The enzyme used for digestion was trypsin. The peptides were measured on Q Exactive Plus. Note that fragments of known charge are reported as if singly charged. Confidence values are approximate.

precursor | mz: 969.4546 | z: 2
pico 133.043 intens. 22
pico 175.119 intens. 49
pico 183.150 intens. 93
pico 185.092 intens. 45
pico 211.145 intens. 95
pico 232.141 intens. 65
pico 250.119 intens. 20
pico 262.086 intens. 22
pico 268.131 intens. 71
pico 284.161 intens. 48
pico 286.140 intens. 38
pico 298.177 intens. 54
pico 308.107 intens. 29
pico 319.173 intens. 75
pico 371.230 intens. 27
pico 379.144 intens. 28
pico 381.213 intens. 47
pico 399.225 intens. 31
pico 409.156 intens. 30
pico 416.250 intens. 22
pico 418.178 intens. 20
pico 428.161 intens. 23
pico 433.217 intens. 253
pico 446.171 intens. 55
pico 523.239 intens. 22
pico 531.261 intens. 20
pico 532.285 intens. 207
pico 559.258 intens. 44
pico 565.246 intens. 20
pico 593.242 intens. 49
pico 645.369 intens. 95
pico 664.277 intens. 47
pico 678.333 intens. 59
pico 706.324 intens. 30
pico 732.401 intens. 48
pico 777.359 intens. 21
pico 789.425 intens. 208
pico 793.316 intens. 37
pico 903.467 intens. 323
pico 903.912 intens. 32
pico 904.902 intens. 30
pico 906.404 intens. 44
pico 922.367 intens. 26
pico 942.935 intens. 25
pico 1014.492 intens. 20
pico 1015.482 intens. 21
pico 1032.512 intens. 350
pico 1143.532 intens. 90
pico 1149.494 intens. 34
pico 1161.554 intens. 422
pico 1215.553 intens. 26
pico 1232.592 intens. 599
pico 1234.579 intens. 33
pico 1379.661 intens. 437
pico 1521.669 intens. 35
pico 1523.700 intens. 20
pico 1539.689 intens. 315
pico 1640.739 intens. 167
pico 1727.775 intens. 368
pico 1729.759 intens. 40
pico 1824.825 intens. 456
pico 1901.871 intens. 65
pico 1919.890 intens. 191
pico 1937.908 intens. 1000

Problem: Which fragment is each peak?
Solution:
175.119,y1+ +R
232.141,y2+ +G
319.173,y3+ +S
433.217,y4+ +N
532.285,y5+ +V
645.369,y6+ +I
732.401,y7+ +S
789.425,y8+ +G
903.467,y9+ +N
1032.512,y10+ +E
1161.554,y11+ +E
1232.592,y12+ +A
1379.661,y13+ +F
1539.689,y14+ +C(+57.02)
1640.739,y15+ +T
1727.775,y16+ +S
1824.825,y17+ +P
211.145,b2+ +LP
298.177,b3+ +S
399.225,b4+ +T
559.258,b5+ +C(+57.02)
706.324,b6+ +F
777.359,b7+ +A
906.404,b8+ +E
1149.494,b10+ +EN
1014.492,y10-H2O+
1015.482,y10-NH3+
1143.532,y11-H2O+
1215.553,y12-NH3+
1521.669,y14-H2O+
903.912,y17-H2O++
381.213,b4-H2O+
183.150,a2+
371.230,a4+
531.261,a5+
678.333,a6+
1937.908,p+
185.092,int(PS)
262.086,int(TC(+57.02))
268.131,int(PST-H2O)
286.140,int(PST)
308.107,int(C(+57.02)F)
379.144,int(C(+57.02)FA)
409.156,int(TC(+57.02)F)
446.171,int(PSTC(+57.02))
593.242,int(PSTC(+57.02)F)
664.277,int(PSTC(+57.02)FA)
133.043,C(cam) immonium

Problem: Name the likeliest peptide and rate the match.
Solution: LPSTC(+57.02)FAEENGSIVNSGR
Assignment confidence: 0.99